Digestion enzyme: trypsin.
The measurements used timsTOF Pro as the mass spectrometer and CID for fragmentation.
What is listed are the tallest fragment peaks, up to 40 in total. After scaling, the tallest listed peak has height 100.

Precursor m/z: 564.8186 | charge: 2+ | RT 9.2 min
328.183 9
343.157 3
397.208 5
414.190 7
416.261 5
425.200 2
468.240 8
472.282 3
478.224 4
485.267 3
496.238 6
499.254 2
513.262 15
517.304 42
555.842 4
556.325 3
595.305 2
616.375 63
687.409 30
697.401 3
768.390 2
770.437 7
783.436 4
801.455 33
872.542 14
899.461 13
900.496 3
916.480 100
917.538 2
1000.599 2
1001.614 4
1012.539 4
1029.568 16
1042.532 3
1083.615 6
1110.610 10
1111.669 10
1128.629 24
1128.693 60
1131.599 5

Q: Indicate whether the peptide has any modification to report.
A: Modifications to report: none.

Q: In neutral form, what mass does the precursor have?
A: The value is 1127.623 Da, the product of (m/z − 1.00728) and 2.

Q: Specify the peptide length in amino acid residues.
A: 10 residues.

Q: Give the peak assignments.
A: 328.183 -> b3+, 343.157 -> internal LDN, 416.261 -> y3+, 425.200 -> b4-NH3+, 485.267 -> a5+, 496.238 -> b5-NH3+, 513.262 -> b5+, 517.304 -> y4+, 595.305 -> b6-NH3+, 616.375 -> y5+, 687.409 -> y6+, 783.436 -> y7-H2O+, 801.455 -> y7+, 899.461 -> y8-NH3+, 916.480 -> y8+, 1012.539 -> y9-NH3+, 1029.568 -> y9+, 1128.629 -> precursor+

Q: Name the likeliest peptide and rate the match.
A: VLDNAVTQIR
ID confidence: secure

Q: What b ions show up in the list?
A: b3 and b5.

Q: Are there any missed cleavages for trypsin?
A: No missed cleavages.

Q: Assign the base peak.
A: m/z 916.480 corresponds to y8+, i.e. the last 8 residues (DNAVTQIR), charge 1+.

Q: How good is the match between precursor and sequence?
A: Against the calculated m/z of 564.8222, the error is -6.4 ppm.